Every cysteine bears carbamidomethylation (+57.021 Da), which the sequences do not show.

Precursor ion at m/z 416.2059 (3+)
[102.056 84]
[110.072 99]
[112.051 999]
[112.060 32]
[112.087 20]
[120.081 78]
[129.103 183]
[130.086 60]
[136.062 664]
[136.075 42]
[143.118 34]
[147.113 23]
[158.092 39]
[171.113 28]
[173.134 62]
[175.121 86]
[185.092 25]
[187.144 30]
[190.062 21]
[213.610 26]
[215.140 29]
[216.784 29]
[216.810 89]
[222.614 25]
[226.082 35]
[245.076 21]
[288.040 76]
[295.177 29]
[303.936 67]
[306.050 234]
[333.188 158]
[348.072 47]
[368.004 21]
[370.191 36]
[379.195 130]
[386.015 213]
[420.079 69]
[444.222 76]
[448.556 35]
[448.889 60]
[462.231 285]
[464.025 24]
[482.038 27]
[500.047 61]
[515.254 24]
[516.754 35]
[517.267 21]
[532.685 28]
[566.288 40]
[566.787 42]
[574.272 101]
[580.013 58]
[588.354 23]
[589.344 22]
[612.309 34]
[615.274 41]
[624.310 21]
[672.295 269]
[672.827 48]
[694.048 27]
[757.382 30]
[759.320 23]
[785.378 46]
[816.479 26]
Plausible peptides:
  VDREDGIEGTR (0.99)
Monoisotopic mass: 1245.5949 Da | Mass error: +0.7 ppm | Backbone bonds with an ion: 7 of 10 | Source protein: BRCA1-A complex subunit RAP80 (Uimc1, Q5U5Q9) | Protein positions: 596-606 | Species: Mus musculus | Order not fixed by the main ion series: R3-D5, G9-T10
Annotation: 175.121 y1, 333.188 y3, 462.231 y4, 516.754 y9++, 574.272 y10++, 615.274 b5, 672.295 b6, 785.378 b7, 158.092 y1-NH3, 444.222 y4-H2O, 222.614 y4-H2O++, 757.382 a7, 102.056 Imm-E, 112.087 Imm-R-NH3

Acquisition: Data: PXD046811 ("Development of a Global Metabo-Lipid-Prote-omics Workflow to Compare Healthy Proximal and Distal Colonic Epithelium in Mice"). Organism: Mus musculus. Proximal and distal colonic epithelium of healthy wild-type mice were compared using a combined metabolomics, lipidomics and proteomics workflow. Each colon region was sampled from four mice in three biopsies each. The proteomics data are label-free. Recorded for this sample: genotype: wild type; health: healthy. Digestion enzyme: trypsin. The instrument was Q Exactive HF-X, and the fragmentation method was HCD.